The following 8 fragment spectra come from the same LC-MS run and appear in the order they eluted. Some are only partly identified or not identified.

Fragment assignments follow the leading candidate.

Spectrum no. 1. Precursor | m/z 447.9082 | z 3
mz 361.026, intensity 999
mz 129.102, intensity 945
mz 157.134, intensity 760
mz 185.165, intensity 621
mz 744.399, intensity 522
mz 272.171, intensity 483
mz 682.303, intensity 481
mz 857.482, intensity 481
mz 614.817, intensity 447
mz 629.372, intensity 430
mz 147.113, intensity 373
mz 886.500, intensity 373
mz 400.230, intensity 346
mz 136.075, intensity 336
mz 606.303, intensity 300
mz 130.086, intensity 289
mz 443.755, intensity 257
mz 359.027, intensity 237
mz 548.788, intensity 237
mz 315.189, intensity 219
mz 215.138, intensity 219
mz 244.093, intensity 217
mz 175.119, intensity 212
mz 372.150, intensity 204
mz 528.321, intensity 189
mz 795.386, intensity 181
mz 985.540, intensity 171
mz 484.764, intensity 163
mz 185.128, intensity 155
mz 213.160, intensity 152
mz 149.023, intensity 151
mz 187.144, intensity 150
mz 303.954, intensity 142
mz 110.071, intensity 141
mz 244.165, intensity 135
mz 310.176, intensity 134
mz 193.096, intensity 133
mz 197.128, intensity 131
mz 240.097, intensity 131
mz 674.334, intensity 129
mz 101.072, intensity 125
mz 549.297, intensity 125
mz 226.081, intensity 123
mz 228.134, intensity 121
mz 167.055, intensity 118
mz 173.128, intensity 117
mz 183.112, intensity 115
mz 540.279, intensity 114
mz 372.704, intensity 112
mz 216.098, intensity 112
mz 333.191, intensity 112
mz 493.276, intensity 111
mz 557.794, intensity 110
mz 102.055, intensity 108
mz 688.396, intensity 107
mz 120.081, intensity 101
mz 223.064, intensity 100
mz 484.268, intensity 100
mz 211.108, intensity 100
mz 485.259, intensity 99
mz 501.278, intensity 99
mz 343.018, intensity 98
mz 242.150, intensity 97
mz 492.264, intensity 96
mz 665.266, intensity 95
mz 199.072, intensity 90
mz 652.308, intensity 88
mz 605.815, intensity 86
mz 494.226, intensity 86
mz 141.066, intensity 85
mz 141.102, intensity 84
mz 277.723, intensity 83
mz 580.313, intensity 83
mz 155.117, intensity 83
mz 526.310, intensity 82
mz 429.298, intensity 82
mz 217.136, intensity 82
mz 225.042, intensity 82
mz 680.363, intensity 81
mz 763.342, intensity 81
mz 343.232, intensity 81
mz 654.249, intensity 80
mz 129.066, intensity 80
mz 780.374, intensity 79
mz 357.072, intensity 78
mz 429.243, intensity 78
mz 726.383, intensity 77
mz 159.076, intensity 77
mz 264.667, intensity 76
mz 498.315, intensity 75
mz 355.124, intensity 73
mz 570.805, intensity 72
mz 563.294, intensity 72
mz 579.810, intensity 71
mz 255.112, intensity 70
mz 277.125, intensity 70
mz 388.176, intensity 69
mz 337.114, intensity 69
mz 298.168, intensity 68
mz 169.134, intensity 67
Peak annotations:
- 175.12: y1+ +R
- 272.17: y2+ +P
- 400.23: y3+ +Q
- 528.32: y4+ +K
- 264.67: y4++
- 629.37: y5+ +T
- 315.19: y5++
- 744.40: y6+ +D
- 372.70: y6++
- 857.48: y7+ +L
- 429.24: y7++
- 985.54: y8+ +Q
- 493.28: y8++
- 557.79: y9++ +Q(+0.98)
- 614.82: y10++ +N
- 228.13: b2+ +IN
- 726.38: y6-H2O+
- 484.27: y8-H2O++
- 484.76: y8-NH3++
- 548.79: y9-H2O++
- 605.82: y10-H2O++
- 606.30: y10-NH3++
- 211.11: b2-NH3+
- 580.31: b5-H2O+
- 372.15: internal NQ(+0.98)Q
- 101.07: immonium Q
Assignment: INQ(+0.98)QLDTKQPR
Certainty: 95%
PTMs: deamidation on Q3
Chemical formula: C56H96N18O20

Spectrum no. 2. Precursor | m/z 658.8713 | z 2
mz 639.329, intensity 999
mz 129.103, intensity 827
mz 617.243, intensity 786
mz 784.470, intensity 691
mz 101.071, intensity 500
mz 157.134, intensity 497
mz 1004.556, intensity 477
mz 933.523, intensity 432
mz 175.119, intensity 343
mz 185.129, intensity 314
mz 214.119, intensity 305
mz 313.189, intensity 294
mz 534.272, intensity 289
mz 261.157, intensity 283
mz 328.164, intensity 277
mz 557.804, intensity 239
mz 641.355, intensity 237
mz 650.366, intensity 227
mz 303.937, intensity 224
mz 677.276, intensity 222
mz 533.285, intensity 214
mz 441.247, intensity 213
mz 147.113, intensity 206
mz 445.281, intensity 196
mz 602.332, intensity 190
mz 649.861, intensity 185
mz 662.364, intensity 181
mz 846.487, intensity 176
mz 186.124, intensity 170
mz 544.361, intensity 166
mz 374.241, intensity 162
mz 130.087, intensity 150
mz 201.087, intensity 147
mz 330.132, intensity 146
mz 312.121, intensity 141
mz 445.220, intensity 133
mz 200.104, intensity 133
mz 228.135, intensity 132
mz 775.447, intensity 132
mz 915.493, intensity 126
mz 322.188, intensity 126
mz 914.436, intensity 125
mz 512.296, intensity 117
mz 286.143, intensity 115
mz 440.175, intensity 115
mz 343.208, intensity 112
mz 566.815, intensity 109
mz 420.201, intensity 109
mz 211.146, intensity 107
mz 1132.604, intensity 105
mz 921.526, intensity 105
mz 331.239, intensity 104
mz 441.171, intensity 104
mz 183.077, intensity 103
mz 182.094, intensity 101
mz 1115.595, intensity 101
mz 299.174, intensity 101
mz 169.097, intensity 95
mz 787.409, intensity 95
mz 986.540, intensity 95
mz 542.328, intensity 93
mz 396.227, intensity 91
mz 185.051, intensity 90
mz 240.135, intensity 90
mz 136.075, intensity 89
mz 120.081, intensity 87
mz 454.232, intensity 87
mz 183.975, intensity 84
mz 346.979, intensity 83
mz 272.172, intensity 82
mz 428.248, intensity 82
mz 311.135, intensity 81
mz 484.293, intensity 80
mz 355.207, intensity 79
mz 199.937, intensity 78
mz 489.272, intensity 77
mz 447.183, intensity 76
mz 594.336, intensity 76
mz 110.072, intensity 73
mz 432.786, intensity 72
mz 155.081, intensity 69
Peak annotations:
- 147.11: y1+ +K
- 261.16: y3+ +GG
- 534.27: y5+ +AW(+15.99)
- 662.36: y6+ +K
- 775.45: y7+ +L
- 846.49: y8+ +A
- 933.52: y9+ +S
- 1004.56: y10+ +A
- 1132.60: y11+ +Q
- 566.82: y11++
- 185.13: b2+ +AL
- 313.19: b3+ +Q
- 129.10: y1-H2O+
- 130.09: y1-NH3+
- 186.12: y2-H2O+
- 445.22: y4-H2O+
- 986.54: y10-H2O+
- 1115.60: y11-NH3+
- 557.80: y11-H2O++
- 454.23: b5-NH3+
- 157.13: a2+
- 649.86: p-H2O++
- 650.37: p-NH3++
- 101.07: immonium Q
Assignment: ALQASALKAW(+15.99)GGK
Certainty: 75%

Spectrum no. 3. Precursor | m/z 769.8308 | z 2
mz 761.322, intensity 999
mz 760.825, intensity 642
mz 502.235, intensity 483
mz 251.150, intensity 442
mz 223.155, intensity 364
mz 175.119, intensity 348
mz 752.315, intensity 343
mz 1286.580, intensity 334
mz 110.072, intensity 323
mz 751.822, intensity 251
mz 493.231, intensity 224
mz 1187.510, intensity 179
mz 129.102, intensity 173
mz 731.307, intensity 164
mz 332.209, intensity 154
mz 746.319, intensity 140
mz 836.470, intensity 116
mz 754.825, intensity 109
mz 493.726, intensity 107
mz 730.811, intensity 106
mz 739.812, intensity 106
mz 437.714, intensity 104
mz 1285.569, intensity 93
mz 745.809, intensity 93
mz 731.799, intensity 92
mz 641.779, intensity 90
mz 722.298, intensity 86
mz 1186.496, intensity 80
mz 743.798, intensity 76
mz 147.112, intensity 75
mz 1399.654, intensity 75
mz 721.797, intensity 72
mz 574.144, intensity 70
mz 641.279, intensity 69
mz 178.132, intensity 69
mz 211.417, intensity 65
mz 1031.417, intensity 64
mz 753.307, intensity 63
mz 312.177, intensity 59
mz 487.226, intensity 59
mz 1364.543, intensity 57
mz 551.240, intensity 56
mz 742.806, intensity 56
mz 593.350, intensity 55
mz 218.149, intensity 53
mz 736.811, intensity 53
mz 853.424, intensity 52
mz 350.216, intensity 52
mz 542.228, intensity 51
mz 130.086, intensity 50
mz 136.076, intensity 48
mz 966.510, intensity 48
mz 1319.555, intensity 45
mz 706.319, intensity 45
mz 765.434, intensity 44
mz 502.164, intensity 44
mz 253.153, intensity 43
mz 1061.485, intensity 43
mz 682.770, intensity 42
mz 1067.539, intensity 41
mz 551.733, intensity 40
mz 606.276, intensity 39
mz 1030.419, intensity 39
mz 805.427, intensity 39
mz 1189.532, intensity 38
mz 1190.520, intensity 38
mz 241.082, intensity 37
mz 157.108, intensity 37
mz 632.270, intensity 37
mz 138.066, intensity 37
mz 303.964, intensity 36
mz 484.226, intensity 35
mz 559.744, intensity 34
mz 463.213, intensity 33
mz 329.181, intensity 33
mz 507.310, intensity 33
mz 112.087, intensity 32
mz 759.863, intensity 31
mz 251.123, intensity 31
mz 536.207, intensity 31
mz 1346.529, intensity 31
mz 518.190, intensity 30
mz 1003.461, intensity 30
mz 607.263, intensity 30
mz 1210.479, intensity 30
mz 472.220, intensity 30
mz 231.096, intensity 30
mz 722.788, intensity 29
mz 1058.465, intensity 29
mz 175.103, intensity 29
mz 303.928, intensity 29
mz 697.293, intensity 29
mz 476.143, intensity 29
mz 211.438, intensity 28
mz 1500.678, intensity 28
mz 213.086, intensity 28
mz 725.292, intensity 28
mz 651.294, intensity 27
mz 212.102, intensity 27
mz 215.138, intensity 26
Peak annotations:
- 175.12: y1+ +R
- 312.18: y2+ +H
- 765.43: y7+
- 836.47: y8+ +A
- 1003.46: y9+ +E(+37.95)
- 502.24: y9++
- 559.74: y10++ +D
- 641.28: y11++ +Y
- 1364.54: b12+
- 682.77: b12++
- 157.11: y1-H2O+
- 507.31: y4-NH3+
- 593.35: y5-H2O+
- 493.23: y9-H2O++
- 493.73: y9-NH3++
- 551.24: y10-NH3++
- 632.27: y11-H2O++
- 697.29: y12-NH3++
- 241.08: b2-NH3+
- 518.19: b4-H2O+
- 1346.53: b12-H2O+
- 760.83: p-H2O++
- 761.32: p-NH3++
- 350.22: internal IVH
- 110.07: immonium H
- 112.09: immonium R-NH3
- 136.08: immonium Y
- 641.78: y11++ isotope
Assignment: QEYDEAGPSIVHR, carrying a calcium ion in place of two protons (+37.947 Da) at an undetermined site
Certainty: 90%

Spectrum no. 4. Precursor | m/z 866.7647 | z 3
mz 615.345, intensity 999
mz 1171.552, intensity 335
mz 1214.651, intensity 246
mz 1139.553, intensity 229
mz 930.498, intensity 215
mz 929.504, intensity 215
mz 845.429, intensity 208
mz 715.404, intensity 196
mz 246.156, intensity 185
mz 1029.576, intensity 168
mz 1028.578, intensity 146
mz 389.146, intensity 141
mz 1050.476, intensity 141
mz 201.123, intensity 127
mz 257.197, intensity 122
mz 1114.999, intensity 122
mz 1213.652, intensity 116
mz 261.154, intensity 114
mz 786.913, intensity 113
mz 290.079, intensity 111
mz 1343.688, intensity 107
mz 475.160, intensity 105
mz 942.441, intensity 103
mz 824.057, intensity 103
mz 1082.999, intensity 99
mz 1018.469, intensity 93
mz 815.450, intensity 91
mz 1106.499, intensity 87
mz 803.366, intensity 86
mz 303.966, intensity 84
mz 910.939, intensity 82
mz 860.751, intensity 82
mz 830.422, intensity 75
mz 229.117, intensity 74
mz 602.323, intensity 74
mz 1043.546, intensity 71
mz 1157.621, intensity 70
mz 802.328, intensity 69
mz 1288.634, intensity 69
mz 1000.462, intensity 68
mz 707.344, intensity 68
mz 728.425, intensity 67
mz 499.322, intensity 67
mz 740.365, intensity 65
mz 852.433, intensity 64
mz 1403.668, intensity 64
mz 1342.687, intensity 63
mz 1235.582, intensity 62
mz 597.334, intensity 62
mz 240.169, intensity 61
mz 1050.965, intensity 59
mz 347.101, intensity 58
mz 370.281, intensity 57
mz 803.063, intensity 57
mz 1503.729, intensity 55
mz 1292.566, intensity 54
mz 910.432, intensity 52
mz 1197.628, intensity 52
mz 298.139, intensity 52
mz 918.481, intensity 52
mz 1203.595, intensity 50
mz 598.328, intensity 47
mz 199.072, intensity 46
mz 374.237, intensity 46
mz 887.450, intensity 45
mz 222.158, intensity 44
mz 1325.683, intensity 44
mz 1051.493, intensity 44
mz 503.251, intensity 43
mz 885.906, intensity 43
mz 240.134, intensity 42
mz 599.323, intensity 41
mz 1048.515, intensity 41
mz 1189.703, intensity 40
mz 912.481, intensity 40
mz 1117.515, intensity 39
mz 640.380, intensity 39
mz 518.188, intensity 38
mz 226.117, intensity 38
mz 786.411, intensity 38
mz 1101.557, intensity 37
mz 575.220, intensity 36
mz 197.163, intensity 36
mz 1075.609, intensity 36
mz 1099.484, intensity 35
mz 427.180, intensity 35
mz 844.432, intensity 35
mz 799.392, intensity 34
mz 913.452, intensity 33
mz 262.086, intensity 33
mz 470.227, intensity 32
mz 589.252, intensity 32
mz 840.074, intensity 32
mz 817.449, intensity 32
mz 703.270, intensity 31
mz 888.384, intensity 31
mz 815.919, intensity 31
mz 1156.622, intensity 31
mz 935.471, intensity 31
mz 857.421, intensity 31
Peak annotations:
- 246.16: y2+ +AR
- 503.25: y4+ +QE
- 602.32: y5+ +V
- 830.42: y7+ +DI
- 1106.50: y9+ +M(+15.99)E
- 885.91: y15++
- 1050.48: y18++ +TDI
- 1115.00: y19++ +E
- 1171.55: y20++ +L
- 1235.58: y21++ +K
- 824.06: y21+++
- 257.20: b2+ +KK
- 370.28: b3+ +L
- 499.32: b4+ +E
- 715.40: b6+ +TD
- 942.44: b16++
- 1048.52: b18++ +IV
- 1083.00: y19-CH4SO++
- 240.17: b2-NH3+
- 1203.60: b21-H2O++
- 845.43: p-CH4SO+++
- 860.75: p-H2O+++
Assignment: KKLETDISQIQGEM(+15.99)EDIVQEAR with a sodium ion in place of a proton (+21.982 Da); the site is not settled
Certainty: 90%

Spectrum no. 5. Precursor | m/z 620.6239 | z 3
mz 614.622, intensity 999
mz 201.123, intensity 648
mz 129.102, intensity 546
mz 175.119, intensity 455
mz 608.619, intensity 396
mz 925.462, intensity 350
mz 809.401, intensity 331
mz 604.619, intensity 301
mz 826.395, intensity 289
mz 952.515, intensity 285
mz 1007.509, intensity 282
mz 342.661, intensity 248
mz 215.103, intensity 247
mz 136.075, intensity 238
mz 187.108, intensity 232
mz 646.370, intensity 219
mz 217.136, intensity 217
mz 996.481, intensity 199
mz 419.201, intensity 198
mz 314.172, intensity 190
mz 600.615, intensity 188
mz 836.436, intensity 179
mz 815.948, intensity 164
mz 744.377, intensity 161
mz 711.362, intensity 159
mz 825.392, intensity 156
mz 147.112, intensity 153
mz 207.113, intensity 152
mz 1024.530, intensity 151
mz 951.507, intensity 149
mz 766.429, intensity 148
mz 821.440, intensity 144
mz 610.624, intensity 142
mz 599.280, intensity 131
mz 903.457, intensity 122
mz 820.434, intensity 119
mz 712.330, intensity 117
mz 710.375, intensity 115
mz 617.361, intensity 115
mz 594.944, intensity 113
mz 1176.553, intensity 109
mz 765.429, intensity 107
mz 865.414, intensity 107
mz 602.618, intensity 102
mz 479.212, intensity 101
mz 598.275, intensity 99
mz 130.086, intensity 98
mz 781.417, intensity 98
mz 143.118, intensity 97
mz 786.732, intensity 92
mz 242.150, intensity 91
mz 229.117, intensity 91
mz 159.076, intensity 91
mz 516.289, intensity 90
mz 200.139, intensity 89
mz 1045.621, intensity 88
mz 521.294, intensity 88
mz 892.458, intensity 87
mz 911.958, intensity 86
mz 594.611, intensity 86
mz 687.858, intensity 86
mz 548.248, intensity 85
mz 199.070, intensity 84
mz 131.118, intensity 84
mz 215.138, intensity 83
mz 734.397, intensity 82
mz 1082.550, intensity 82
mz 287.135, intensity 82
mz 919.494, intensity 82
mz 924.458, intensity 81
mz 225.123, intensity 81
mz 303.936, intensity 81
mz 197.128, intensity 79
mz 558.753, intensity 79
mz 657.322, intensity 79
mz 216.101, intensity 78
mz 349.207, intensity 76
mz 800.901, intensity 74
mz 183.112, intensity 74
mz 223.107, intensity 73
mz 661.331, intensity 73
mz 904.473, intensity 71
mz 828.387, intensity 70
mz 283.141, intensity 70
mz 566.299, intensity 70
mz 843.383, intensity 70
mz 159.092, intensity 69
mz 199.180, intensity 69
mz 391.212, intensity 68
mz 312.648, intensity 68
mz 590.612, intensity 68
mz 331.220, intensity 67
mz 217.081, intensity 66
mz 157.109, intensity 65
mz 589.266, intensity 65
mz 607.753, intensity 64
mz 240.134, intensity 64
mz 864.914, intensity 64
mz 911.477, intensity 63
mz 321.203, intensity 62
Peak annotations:
- 175.12: y1+ +R
- 646.37: y6+
- 479.21: y9++ +ASD(+37.95)
- 419.20: b3+ +RFD
- 548.25: b4+ +E
- 661.33: b5+ +I
- 903.46: b7+ +LE
- 607.75: b10++ +ASD(+37.95)
- 843.38: b15++
- 157.11: y1-H2O+
- 712.33: y13-H2O++
- 391.21: a3+
- 614.62: p-H2O+++
Assignment: RFDEILEASDGIMVAR + a calcium ion in place of two protons (+37.947 Da) (site open)
Certainty: 25%

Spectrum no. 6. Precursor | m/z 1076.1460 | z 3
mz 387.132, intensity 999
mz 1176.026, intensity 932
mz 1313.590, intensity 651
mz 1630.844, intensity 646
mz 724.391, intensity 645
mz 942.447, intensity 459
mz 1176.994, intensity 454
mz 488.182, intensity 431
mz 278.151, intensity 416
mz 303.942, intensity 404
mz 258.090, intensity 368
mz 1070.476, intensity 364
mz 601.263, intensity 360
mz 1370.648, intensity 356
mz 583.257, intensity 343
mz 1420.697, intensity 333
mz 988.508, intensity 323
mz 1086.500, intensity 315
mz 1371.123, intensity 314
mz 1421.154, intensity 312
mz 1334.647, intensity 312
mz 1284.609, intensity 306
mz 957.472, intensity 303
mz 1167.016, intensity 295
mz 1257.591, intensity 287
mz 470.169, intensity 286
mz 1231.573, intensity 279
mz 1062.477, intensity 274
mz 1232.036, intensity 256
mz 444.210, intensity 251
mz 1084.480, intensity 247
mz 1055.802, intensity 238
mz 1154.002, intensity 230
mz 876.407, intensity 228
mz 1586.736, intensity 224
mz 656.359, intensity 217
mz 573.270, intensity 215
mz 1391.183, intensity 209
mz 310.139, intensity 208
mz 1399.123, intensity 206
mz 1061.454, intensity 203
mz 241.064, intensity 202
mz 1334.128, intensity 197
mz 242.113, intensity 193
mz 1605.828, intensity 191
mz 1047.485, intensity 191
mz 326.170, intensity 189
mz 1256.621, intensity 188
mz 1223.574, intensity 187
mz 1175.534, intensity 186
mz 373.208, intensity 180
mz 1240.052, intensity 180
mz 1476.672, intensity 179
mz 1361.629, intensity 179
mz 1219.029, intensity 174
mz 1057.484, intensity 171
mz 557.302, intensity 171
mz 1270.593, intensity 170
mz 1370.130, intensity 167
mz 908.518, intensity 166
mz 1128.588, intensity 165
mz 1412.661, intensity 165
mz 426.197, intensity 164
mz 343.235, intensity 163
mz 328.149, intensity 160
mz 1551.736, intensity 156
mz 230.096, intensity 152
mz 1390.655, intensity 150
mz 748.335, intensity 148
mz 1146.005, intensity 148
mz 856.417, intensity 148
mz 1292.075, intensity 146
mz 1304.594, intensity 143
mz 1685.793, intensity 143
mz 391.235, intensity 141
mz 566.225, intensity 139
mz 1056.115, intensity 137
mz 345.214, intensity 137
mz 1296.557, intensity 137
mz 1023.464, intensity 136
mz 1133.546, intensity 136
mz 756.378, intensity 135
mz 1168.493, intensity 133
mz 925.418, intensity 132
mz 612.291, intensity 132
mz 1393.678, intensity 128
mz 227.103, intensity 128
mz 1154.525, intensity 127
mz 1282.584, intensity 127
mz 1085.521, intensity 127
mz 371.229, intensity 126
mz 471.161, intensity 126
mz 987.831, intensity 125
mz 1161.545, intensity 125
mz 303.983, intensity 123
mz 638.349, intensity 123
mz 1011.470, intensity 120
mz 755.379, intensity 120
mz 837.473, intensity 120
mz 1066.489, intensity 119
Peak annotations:
- 278.15: y2+ +MK
- 391.24: y3+ +I
- 755.38: y6+ +YNS
- 856.42: y7+ +T
- 957.47: y8+ +T
- 1086.50: y9+ +E
- 1223.57: y10+ +H
- 612.29: y10++
- 1393.68: y12+ +GI
- 1551.74: y14+ +SA
- 1176.03: y21++
- 1240.05: y22++ +Q
- 1313.59: y23++ +F
- 1370.13: y24++ +L
- 258.09: b2+ +C(+57.02)P
- 387.13: b3+ +E
- 488.18: b4+ +T
- 601.26: b5+ +L
- 748.34: b6+ +F
- 1167.02: y21-H2O++
- 1304.59: y23-H2O++
- 1361.63: y24-NH3++
- 1476.67: y26-NH3++
- 470.17: b4-H2O+
- 583.26: b5-H2O+
- 1176.99: b21-H2O++
- 230.10: a2+
- 573.27: a5+
- 1070.48: p-NH3+++
- 310.14: internal PET-H2O
- 328.15: internal PET
Assignment: C(+57.02)PETLFQPSFIGMESAGIHETTYNSIMK + a potassium ion in place of a proton (+37.956 Da) (site open)
Certainty: 90%

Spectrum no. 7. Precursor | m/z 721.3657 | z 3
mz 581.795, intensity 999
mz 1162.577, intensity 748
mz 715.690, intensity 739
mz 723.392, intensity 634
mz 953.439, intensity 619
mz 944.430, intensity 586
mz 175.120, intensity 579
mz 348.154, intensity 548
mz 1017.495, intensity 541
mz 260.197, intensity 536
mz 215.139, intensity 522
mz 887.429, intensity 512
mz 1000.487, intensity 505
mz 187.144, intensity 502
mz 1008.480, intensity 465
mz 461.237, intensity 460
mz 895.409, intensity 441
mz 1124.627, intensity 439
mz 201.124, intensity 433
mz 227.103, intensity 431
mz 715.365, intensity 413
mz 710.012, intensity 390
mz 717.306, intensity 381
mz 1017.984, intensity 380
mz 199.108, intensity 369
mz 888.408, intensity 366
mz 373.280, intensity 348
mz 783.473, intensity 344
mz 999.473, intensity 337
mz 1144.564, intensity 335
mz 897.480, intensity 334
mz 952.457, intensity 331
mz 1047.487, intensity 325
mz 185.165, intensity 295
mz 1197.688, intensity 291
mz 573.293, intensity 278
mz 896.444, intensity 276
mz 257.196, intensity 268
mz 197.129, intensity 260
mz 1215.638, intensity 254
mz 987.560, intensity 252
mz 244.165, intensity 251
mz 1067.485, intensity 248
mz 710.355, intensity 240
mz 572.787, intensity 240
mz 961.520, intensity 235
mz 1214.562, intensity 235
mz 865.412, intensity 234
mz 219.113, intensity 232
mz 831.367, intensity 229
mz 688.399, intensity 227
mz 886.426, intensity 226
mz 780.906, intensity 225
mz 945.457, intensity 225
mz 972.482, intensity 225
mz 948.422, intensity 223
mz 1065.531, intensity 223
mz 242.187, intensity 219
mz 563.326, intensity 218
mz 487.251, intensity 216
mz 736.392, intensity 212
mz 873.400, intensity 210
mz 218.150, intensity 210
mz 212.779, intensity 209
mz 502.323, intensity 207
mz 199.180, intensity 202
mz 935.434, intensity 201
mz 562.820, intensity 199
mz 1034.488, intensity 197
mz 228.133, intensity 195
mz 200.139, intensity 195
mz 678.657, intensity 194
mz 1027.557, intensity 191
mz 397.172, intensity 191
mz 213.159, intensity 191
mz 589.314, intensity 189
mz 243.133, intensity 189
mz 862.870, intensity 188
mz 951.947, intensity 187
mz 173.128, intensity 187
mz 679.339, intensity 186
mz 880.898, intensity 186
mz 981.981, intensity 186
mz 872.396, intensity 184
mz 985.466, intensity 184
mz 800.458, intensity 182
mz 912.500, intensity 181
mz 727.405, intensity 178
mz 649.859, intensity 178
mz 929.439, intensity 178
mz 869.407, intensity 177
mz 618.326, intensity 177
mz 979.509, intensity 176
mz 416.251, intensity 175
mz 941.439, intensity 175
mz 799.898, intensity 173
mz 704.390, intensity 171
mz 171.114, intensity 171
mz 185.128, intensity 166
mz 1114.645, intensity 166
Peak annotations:
- 260.20: y2+ +LK
- 373.28: y3+ +L
- 187.14: y3++
- 502.32: y4+ +E
- 688.40: y5+ +W
- 1065.53: y8+ +PE(+37.96)I
- 1162.58: y9+ +P
- 581.80: y9++
- 723.39: y12++ +LGI
- 780.91: y13++ +D
- 953.44: y16++ +DDD
- 1017.50: y17++ +K
- 257.20: b2+ +KK
- 487.25: b4+ +DD
- 717.31: b6+ +DD
- 1000.49: b9+ +LGI
- 895.41: b15++
- 951.95: b16++ +L
- 1008.48: b17++ +L
- 242.19: y2-H2O+
- 783.47: y6-H2O+
- 1144.56: y9-H2O+
- 572.79: y9-H2O++
- 573.29: y9-NH3++
- 887.43: y15-NH3++
- 944.43: y16-H2O++
- 869.41: b8-H2O+
- 999.47: b17-H2O++
- 715.37: p-H2O+++
- 715.69: p-NH3+++
- 171.11: internal LG
- 215.14: internal EL-CO
- 243.13: internal EL
- 952.46: b16++ isotope
Assignment: KKDDDDLGIPPEIWELLK, carrying a potassium ion in place of a proton (+37.956 Da) at an undetermined site
Certainty: 90%
From protein: Myosin-binding protein C, fast-type (Mybpc2, Q5XKE0)

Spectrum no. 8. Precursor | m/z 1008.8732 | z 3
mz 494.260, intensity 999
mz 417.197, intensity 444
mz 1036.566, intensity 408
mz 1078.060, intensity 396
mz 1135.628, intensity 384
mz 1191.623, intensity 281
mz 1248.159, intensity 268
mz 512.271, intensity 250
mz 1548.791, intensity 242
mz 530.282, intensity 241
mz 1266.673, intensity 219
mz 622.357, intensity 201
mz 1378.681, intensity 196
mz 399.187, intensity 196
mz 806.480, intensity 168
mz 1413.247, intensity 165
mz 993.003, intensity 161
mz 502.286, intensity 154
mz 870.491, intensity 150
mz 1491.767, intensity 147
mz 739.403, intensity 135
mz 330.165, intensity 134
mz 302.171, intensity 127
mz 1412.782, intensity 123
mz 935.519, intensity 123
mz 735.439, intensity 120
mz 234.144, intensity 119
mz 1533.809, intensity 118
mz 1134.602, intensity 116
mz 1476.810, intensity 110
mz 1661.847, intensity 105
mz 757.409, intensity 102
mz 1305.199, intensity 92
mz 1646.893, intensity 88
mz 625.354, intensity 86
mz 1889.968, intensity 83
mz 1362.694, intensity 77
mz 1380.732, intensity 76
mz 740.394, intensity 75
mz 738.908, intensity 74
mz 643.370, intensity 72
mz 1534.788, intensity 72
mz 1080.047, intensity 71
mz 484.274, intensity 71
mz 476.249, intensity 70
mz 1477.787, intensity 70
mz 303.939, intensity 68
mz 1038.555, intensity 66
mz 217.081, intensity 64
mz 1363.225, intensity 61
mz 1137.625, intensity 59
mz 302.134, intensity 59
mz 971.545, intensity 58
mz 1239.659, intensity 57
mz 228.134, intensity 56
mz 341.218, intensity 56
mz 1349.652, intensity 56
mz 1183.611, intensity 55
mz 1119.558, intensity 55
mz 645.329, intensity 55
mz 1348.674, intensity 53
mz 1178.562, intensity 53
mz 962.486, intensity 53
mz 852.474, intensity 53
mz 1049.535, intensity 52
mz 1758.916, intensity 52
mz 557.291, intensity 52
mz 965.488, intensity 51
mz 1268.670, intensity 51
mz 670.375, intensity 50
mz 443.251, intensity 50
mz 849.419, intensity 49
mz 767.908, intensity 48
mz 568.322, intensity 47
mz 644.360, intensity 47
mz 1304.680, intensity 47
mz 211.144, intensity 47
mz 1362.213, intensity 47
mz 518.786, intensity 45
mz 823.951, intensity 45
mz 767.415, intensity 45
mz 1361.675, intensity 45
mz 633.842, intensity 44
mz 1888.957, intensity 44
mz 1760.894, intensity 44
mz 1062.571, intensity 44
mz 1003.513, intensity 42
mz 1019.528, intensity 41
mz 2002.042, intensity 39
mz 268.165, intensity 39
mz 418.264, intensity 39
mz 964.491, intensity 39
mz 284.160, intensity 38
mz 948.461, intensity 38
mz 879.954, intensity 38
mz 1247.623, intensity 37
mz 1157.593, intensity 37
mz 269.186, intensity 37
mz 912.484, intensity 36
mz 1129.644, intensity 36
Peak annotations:
- 234.14: y2+ +SK
- 494.26: y4+ +PY
- 622.36: y5+ +K
- 735.44: y6+ +L
- 806.48: y7+ +A
- 935.52: y8+ +E
- 1036.57: y9+ +T
- 518.79: y9++
- 1135.63: y10+ +V
- 568.32: y10++
- 1266.67: y11+ +M
- 633.84: y11++
- 1476.81: y13+ +PL
- 738.91: y13++
- 767.42: y14++ +G
- 1646.89: y15+ +L
- 823.95: y15++
- 964.49: y18++ +GSD(+21.98)
- 993.00: y19++ +G
- 1049.54: y20++ +I
- 1078.06: y21++ +G
- 1134.60: y22++ +I
- 1191.62: y23++ +N
- 1248.16: y24++ +I
- 1362.21: y26++ +DI
- 302.17: b3+ +SIT
- 417.20: b4+ +D
- 530.28: b5+ +I
- 643.37: b6+ +I
- 757.41: b7+ +N
- 870.49: b8+ +I
- 1378.68: b14+
- 1491.77: b15+ +L
- 1548.79: b16+ +G
- 1758.92: b18+ +PL
- 1889.97: b19+ +M
- 476.25: y4-H2O+
- 1019.53: y9-NH3+
- 1239.66: y24-NH3++
- 284.16: b3-H2O+
- 399.19: b4-H2O+
- 512.27: b5-H2O+
- 625.35: b6-H2O+
- 739.40: b7-H2O+
- 852.47: b8-H2O+
- 1137.63: b12-NH3+
- 502.29: a5+
- 211.14: internal PL
- 217.08: internal TD
- 228.13: internal IN
- 268.17: internal LGP
- 302.13: internal TEA
- 330.17: internal ITD
- 341.22: internal IIN
- 443.25: internal ITDI
Assignment: SITDIINIGIGGSDLGPLMVTEALKPYSK + a sodium ion in place of a proton (+21.982 Da) (site open)
Certainty: 90%

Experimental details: Species sampled: Mus musculus. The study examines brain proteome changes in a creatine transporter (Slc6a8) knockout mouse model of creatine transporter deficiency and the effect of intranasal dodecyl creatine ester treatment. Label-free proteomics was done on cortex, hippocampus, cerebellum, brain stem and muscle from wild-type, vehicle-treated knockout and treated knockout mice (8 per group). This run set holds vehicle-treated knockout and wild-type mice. Tissue proteins run briefly into an SDS-PAGE gel, single band excised, trypsin digested; label-free shotgun LC-MS/MS on a Q Exactive HF; Mascot search against mouse SwissProt. Proteolytic enzyme: trypsin. Tandem mass spectra were obtained on Q Exactive HF by means of HCD fragmentation.